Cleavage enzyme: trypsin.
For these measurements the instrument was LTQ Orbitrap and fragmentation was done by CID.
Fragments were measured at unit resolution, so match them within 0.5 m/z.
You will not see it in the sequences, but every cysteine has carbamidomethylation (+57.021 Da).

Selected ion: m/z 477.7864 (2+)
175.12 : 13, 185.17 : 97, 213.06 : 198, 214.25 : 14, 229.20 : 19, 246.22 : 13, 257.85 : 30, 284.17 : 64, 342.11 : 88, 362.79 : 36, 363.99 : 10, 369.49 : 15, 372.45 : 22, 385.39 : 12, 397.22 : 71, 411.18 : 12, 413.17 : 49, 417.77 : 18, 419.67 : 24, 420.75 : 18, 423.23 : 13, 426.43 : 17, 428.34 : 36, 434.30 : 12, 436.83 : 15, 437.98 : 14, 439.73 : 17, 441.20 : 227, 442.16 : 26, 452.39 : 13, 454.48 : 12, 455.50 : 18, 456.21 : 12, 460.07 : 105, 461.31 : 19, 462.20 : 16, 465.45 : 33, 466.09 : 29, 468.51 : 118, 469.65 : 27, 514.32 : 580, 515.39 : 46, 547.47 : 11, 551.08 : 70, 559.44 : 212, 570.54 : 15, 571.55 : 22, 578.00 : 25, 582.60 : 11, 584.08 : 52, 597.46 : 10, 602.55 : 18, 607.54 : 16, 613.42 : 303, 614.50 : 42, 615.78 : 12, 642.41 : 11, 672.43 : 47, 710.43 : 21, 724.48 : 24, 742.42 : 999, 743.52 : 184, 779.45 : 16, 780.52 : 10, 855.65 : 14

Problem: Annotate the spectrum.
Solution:
- y4, 514.32
- y4++, 257.85
- y5 +V, 613.42
- y6 +E, 742.42
- y7++ +L, 428.34
- b2 +VL, 213.06
- b3 +E, 342.11
- b4 +V, 441.20
- y6-H2O, 724.48
- a2, 185.17
- a4, 413.17
- parent-H2O++, 468.51
- b4 M+1, 442.16
- y4 M+1, 515.39
- y5 M+1, 614.50
- y6 M+1, 743.52

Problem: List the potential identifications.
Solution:
1) VLEVPIER (secure, 98%)

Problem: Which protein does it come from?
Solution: Chaperone protein DNAJ, putative (Tb10.70.5440, Q38C15), residues 210 to 217.

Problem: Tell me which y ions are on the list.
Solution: y4, y5, y6 and y7.

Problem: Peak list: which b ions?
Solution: b2, b3 and b4.